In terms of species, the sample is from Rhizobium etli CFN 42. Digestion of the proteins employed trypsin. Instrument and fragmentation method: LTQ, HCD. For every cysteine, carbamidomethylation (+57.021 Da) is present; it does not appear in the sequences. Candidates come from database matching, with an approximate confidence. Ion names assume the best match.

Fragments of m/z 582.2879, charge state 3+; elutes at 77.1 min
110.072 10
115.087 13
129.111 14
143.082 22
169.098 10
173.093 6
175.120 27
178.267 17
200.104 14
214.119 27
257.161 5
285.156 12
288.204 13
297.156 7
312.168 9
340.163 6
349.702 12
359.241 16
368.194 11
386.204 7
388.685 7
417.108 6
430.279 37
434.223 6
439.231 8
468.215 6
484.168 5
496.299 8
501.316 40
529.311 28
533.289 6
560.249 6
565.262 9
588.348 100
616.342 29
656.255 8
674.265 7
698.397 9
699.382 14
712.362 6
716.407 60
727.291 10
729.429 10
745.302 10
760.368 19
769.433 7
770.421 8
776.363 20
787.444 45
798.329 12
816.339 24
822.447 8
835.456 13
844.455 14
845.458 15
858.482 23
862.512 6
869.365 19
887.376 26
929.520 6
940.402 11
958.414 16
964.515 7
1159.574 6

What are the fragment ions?
175.12 y1+
288.20 y2+
359.24 y3+
430.28 y4+
501.32 y5+
588.35 y6+
716.41 y7+
787.44 y8+
858.48 y9+
929.52 y10+
1159.57 y12+
143.08 b2+
214.12 b3+
285.16 b4+
386.20 b5+
816.34 b9+
887.38 b10+
958.41 b11+
698.40 y7-H2O+
699.38 y7-NH3+
349.70 y7-H2O++
769.43 y8-H2O+
770.42 y8-NH3+
368.19 b5-H2O+
439.23 b6-H2O+
798.33 b9-H2O+
869.37 b10-H2O+
940.40 b11-H2O+
115.09 a2+
257.16 a4+
173.09 int(AT)
200.10 int(AQ)

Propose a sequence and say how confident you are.
AAAATAEDDAAAQSAAAIR
Reliability: near certain
Runners-up: none

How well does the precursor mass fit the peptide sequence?
With a calculated m/z of 582.2869, the error comes to +1.8 ppm.

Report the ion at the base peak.
m/z 588.348 is identified as y6+, representing the last 6 residues (SAAAIR), charge 1+.

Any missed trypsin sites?
No missed cleavages.